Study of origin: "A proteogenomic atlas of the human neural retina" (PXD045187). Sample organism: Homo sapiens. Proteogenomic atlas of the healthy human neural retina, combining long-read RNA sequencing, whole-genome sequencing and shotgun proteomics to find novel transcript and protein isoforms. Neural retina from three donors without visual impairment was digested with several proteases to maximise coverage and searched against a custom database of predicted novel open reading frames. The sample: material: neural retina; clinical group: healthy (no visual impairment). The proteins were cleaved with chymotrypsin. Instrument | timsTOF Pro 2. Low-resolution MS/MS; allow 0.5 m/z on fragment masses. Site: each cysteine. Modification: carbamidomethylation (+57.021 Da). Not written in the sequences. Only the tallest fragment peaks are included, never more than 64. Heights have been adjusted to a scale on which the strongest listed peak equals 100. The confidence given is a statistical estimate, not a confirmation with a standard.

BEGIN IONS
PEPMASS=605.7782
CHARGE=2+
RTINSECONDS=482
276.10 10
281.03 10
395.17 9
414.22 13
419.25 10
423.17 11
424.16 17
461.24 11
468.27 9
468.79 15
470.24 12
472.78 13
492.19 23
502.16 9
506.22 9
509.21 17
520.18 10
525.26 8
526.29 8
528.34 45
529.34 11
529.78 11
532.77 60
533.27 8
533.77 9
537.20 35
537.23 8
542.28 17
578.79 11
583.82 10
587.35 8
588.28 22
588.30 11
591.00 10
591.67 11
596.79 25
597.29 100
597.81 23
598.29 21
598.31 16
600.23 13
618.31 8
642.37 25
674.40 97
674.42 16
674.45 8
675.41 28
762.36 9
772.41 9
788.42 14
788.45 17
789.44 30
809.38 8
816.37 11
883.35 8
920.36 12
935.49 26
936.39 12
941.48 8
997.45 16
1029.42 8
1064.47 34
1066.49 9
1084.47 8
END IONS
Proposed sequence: CDFNPKSSKQ - 0.99
Monoisotopic mass: 1209.5448 Da
Bond coverage: 5 of 9
Measured neutral mass: 1209.542 Da
Cleavage: one end was not made by the enzyme
Order not fixed by the main ion series: C1-D2, P5-K6, S7-K9
Interpreted peaks: y6 at 674.40, y7 at 788.45, y8 at 935.49, y8^2 at 468.27, b2 at 276.10, b3 at 423.17, b4 at 537.20, b6 at 762.36, b9 at 1064.47, b9^2 at 532.77, b4-NH3 at 520.18, a3 at 395.17, a4 at 509.21, precursor-H2O^2 at 596.79